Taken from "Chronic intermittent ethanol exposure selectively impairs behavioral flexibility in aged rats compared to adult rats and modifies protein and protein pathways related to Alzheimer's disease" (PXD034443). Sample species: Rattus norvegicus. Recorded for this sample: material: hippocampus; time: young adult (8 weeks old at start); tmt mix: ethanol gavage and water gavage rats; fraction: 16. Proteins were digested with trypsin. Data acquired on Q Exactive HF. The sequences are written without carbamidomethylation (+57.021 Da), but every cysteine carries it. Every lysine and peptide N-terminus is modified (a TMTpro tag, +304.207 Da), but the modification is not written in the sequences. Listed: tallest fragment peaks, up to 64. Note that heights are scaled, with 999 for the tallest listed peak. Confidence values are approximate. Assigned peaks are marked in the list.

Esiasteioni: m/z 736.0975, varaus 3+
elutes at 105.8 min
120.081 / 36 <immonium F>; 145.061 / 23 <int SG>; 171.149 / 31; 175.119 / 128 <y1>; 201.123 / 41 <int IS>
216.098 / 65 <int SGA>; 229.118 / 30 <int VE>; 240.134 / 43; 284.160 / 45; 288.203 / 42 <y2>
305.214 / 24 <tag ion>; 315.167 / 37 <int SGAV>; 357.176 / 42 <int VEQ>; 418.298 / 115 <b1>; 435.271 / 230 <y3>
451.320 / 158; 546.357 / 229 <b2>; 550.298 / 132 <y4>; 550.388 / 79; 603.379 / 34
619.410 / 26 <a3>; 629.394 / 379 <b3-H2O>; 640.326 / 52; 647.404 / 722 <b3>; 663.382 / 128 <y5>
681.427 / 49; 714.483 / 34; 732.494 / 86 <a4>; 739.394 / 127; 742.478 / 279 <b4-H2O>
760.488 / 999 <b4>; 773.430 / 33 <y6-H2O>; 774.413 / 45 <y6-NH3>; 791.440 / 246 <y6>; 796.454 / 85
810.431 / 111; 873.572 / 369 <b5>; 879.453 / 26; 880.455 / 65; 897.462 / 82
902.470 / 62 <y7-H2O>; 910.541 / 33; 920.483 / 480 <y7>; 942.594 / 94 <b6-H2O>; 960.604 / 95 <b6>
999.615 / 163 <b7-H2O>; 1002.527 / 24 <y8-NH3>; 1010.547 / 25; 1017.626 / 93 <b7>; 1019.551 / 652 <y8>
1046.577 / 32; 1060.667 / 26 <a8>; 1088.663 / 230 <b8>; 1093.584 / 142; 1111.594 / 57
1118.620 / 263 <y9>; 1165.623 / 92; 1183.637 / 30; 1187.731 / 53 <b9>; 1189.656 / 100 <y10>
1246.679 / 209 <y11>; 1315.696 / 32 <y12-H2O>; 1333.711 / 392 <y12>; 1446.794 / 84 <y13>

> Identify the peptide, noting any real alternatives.
1) LQTLISGAVVEQLDFLR (confidence 99%)

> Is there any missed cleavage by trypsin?
Missed cleavages: none.

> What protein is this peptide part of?
Phosphorylase b kinase regulatory subunit (Phkb, Q5RKH5), residues 656 to 672.

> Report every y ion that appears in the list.
y1, y2, y3, y4, y5, y6, y7, y8, y9, y10, y11, y12 and y13.

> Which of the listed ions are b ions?
b1, b2, b3, b4, b5, b6, b7, b8 and b9.